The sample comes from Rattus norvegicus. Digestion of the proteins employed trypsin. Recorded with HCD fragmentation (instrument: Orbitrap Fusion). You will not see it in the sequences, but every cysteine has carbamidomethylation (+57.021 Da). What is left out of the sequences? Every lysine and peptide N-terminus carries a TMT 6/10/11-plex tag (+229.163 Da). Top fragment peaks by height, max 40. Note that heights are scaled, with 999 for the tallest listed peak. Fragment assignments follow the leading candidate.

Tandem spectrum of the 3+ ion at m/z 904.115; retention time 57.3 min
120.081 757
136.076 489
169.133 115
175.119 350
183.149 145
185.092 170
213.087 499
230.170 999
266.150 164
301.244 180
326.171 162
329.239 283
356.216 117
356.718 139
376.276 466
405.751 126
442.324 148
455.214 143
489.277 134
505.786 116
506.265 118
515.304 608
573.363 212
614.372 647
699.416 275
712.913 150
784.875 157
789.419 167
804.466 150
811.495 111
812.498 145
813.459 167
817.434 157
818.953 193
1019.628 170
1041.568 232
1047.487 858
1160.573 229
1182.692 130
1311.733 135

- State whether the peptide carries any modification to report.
  No, there is none to report.

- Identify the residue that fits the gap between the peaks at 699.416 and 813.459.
  gap=114.043; residue=asparagine (N); residue mass=114.043

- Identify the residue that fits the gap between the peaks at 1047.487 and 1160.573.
  That is a gap of 113.086, so it matches leucine or isoleucine (L/I) (residue mass 113.084).

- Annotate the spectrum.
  [(175.119, "y1"), (489.277, "y4"), (699.416, "y6"), (813.459, "y7"), (1041.568, "y9"), (329.239, "b1"), (442.324, "b2"), (573.363, "b3"), (817.434, "b5"), (1047.487, "b7"), (1160.573, "b8"), (301.244, "a1"), (136.076, "Y immonium"), (230.170, "whole tag")]

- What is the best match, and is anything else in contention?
  VLMEDDDLYSCVVENPISQVR
P(correct): 0.99